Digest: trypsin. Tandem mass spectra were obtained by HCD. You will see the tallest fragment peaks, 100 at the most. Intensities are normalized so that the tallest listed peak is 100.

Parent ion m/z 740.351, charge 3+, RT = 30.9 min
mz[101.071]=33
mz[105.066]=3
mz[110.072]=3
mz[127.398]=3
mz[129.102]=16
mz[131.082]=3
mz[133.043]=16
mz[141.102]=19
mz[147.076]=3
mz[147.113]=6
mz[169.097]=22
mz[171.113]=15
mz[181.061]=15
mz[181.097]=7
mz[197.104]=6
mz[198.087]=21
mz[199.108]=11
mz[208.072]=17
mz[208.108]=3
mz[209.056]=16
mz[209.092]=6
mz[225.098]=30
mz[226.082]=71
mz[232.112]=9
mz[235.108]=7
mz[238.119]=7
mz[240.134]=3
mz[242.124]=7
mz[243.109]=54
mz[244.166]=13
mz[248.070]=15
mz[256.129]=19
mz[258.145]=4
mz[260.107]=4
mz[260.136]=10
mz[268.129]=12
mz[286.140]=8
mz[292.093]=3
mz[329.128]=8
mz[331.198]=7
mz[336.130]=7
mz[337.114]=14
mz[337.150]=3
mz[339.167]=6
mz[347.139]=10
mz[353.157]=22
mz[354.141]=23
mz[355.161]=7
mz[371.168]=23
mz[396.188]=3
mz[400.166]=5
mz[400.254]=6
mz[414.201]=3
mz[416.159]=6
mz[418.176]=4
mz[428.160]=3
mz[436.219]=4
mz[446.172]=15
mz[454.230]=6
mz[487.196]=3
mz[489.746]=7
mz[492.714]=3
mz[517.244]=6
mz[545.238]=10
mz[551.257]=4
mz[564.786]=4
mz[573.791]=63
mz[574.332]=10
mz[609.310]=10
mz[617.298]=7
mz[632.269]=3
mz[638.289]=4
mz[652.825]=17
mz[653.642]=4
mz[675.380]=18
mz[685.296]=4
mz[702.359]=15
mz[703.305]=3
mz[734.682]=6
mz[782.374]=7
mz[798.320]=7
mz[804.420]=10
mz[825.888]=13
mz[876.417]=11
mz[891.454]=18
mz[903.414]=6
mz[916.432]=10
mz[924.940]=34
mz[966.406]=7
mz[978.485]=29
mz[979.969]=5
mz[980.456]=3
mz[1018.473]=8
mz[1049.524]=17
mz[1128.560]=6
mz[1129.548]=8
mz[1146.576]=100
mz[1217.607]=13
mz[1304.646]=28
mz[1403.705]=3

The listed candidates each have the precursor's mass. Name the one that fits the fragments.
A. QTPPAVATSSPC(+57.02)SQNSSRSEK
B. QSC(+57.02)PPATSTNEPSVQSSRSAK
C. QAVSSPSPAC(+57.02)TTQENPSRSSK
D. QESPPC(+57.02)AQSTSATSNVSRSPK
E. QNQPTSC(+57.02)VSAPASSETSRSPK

Result: E, QNQPTSC(+57.02)VSAPASSETSRSPK.

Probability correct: 99%
Peak annotations:
147.113,y1
244.166,y2
331.198,y3
574.332,y5
675.380,y6
804.420,y7
891.454,y8
978.485,y9
489.746,y9^2
1049.524,y10
1146.576,y11
573.791,y11^2
1217.607,y12
609.310,y12^2
1304.646,y13
652.825,y13^2
1403.705,y14
702.359,y14^2
782.374,y15^2
825.888,y16^2
876.417,y17^2
924.940,y18^2
243.109,b2
371.168,b3
129.102,y1-18
1128.560,y11-18
1129.548,y11-17
564.786,y11-18^2
916.432,y18-17^2
979.969,y19-18^2
980.456,y19-17^2
225.098,b2-18
226.082,b2-17
353.157,b3-18
354.141,b3-17
551.257,b5-18
638.289,b6-18
798.320,b7-18
101.071,a1
734.682,p-17^3
141.102,internal-AP-28
169.097,internal-AP
171.113,internal-PT-28
181.097,internal-PT-18
199.108,internal-PT
232.112,internal-C(+57.02)V-28
238.119,internal-SAP-18
240.134,internal-APA
248.070,internal-SC(+57.02)
256.129,internal-SAP
258.145,internal-VSA
260.107,internal-C(+57.02)V
268.129,internal-PTS-18
286.140,internal-PTS
329.128,internal-SC(+57.02)V-18
347.139,internal-SC(+57.02)V
414.201,internal-QPTS
418.176,internal-C(+57.02)VSA
446.172,internal-PTSC(+57.02)
545.238,internal-PTSC(+57.02)V
632.269,internal-PTSC(+57.02)VS
133.043,C(cam) immonium